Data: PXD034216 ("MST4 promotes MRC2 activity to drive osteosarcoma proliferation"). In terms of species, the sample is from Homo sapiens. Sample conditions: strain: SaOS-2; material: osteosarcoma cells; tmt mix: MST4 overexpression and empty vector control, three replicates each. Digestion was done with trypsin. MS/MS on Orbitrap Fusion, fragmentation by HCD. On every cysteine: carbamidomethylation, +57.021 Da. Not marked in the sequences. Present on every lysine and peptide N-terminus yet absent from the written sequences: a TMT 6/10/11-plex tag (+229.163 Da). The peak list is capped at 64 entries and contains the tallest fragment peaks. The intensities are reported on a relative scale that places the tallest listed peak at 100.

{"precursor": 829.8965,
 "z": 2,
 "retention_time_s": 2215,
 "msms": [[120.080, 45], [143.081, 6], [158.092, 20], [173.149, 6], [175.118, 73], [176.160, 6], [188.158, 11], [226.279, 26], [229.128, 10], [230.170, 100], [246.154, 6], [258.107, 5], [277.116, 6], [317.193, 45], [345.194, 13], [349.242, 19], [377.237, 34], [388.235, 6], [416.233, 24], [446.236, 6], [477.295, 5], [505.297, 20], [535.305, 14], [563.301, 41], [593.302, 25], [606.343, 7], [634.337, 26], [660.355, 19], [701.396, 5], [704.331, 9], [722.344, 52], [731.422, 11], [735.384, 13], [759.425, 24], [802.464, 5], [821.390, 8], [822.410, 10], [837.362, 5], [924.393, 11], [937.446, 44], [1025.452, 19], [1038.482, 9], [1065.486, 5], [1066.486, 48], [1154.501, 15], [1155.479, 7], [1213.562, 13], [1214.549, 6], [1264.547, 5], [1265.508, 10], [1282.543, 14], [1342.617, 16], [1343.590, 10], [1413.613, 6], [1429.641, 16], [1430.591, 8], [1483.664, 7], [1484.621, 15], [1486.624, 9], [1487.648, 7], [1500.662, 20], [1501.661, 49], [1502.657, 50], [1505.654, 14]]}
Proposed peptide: FQETSDEFEAAR
Assignment confidence: 99%
Close rivals: none in contention
Modified residues: only the fixed ones; Elemental formula: C69[13C]4H108N17[15N]O26; Error: -0.1 ppm; From protein: Structural maintenance of chromosomes protein 1A (SMC1A, Q14683); Position in protein: 1038-1049; Observed mass: 1657.778 Da; Order not shown by the fragments: none
Fragment annotation:
Imm-F	120.080
int. AA	143.081
y1-NH3	158.092
y1	175.118
y2-NH3	229.128
whole tag	230.170
y2	246.154
int. QE	258.107
int. EF	277.116
y3	317.193
a1	349.242
b1	377.237
y4	446.236
a2	477.295
b2	505.297
y5	593.302
a3	606.343
b3	634.337
y6-H2O	704.331
y6	722.344
b4	735.384
precursor-NH3++	821.390
b5	822.410
y7	837.362
y8	924.393
b6	937.446
y9	1025.452
b7	1066.486
y10	1154.501
b8	1213.562
y11-H2O	1264.547
y11-NH3	1265.508
y11	1282.543
b9	1342.617
b10	1413.613